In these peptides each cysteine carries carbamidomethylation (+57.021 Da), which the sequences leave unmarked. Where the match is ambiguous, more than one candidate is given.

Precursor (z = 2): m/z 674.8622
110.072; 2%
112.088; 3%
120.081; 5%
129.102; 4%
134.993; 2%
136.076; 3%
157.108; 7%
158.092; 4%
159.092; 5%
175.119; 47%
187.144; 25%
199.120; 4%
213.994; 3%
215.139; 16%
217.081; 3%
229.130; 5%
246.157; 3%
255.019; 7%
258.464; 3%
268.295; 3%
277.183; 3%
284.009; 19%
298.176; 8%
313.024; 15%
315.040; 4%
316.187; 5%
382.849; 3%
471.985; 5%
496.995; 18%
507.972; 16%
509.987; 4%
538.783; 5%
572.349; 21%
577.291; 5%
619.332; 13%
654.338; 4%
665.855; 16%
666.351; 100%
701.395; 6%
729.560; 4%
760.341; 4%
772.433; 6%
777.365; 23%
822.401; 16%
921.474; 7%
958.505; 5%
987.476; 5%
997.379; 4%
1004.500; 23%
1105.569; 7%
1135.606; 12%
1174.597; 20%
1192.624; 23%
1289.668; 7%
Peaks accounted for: y1 175.119, y2 246.157, y5 572.349, y6 701.395, y7 772.433, y8 958.505, y9 1105.569, y10 1192.624, b4 577.291, b6 777.365, b8 1004.500, b10 1174.597, y1-18 157.108, y1-17 158.092, y2-17 229.130, b6-17 760.341, b8-17 987.476, precursor-18^2 665.855, precursor-17^2 666.351, immonium R-17 112.088, immonium F 120.081, immonium W 159.092
Candidates, best first:
- RSFWAELNVAR - 0.99
Molecular formula: C61H93N19O16; Error: +3.8 ppm; Intensity explained: 58%; Bonds covered: 9 of 10; From protein: Proto-oncogene serine/threonine-protein kinase mos (MOS, P00540); Residues: 101-111; Measured neutral mass: 1347.710 Da

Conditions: The sample originates from Homo sapiens. Proteolysis was carried out with trypsin. Dissociation method: HCD.